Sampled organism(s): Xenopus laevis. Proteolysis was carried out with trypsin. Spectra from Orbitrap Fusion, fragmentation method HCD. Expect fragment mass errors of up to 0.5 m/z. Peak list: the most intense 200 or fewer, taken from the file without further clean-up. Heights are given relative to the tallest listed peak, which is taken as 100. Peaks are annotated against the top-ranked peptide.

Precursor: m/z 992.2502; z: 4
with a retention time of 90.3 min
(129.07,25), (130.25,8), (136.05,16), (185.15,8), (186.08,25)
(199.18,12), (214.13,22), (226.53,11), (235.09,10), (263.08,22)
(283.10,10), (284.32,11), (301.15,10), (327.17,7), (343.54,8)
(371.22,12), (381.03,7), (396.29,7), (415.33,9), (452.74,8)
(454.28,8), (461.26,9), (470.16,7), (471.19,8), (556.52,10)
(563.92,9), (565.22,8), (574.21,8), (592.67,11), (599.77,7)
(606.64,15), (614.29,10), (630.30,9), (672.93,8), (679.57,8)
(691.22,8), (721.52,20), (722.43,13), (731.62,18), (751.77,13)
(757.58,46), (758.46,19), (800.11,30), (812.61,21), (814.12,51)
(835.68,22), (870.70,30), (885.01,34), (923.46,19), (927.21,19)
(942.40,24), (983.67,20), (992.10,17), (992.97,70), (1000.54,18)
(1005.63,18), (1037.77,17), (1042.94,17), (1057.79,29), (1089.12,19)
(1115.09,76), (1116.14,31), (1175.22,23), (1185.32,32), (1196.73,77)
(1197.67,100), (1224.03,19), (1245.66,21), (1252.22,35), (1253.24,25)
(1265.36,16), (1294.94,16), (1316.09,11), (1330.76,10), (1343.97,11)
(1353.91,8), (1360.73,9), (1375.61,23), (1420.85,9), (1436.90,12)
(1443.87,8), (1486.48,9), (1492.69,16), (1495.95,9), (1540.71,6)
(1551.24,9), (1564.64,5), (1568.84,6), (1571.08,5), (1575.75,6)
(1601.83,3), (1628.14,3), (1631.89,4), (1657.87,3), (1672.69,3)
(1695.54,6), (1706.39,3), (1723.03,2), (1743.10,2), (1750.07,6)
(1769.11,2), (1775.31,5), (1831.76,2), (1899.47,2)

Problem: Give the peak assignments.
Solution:
942.40,y7
800.11,y13²⁺
1769.11,y15 +VA
885.01,y15²⁺
1057.79,y18²⁺ +DDD
1115.09,y19²⁺ +D
1196.73,y20²⁺ +Y
1492.69,y25²⁺
214.13,b2 +NV
301.15,b3 +S
471.19,b5 +IG
983.67,b10
1360.73,b13 +TEF
731.62,b14²⁺ +T
927.21,b17²⁺ +IYD
129.07,y1-H2O
1540.71,y26-H2O²⁺
283.10,b3-H2O
396.29,b4-H2O
454.28,b5-NH3
1443.87,b14-H2O
186.08,a2
136.05,imm(Y)

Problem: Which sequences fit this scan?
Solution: NVSIGIVGKDTEFTIYDDDDVAPFLEGLEERPQRK - near certain, 99%

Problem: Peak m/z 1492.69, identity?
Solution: Ion y25²⁺ is the peak at m/z 1492.69: the last 25 residues (TEFTIYDDDDVAPFLEGLEERPQRK), charge 2+.